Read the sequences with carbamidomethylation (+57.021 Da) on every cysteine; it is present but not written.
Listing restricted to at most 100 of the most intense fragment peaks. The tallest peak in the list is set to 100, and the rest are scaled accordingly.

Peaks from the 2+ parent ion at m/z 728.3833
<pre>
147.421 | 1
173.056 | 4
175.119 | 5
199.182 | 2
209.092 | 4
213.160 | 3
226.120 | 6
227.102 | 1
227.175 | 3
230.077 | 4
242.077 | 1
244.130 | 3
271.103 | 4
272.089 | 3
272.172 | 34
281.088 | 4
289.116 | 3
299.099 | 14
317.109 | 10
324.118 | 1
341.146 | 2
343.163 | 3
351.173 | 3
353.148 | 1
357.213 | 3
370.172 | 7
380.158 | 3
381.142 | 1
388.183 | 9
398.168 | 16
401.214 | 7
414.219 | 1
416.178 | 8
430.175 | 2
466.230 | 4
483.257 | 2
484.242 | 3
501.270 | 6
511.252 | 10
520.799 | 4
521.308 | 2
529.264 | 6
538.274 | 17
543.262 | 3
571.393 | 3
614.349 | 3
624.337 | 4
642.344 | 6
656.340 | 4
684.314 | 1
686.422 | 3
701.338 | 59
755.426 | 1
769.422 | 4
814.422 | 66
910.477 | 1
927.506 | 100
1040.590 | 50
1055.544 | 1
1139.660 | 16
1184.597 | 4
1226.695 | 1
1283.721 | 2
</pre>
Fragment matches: y1 175.12; y2 272.17; y3 401.21; y4 538.27; y5 701.34; y6 814.42; y7 927.51; y8 1040.59; y8(2+) 520.80; y9 1139.66; y10 1226.70; y11 1283.72; b2 173.06; b3 230.08; b4 317.11; b5 416.18; b6 529.26; b7 642.34; b8 755.43; b10 1055.54; b11 1184.60; y5-NH3 684.31; y7-NH3 910.48; b4-H2O 299.10; b5-H2O 398.17; b6-H2O 511.25; b7-H2O 624.34; a4 289.12; a5 388.18; a6 501.27; a7 614.35; internal IL-CO 199.18; internal EP-H2O 209.09; internal VI 213.16; internal GSV-H2O 226.12; internal EP 227.10; internal IL 227.18; internal GSV 244.13; internal GSVI 357.21; internal YHE 430.18
Leading candidate: GDGSVILIYHEPR
Confidence in the match: very high, 99%
PTMs: none; Formula: C65H102N18O20; Intensity explained: 88%; Bonds covered: 11 of 12; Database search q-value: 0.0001; Observed mass: 1454.752 Da; Residues the ladder does not order: G1-D2

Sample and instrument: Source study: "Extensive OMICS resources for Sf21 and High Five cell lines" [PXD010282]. The study's record names Spodoptera frugiperda and Trichoplusia ni. Experimental condition: strain: High Five; material: cells; extract: tryptic peptides, high pH reversed-phase prefractionated; method: MaxQuant Andromeda peak list, HCD FTMS. Enzyme used for proteolysis: trypsin. Multiply charged fragments may be listed at their singly charged m/z, since the data were charge-deconvoluted.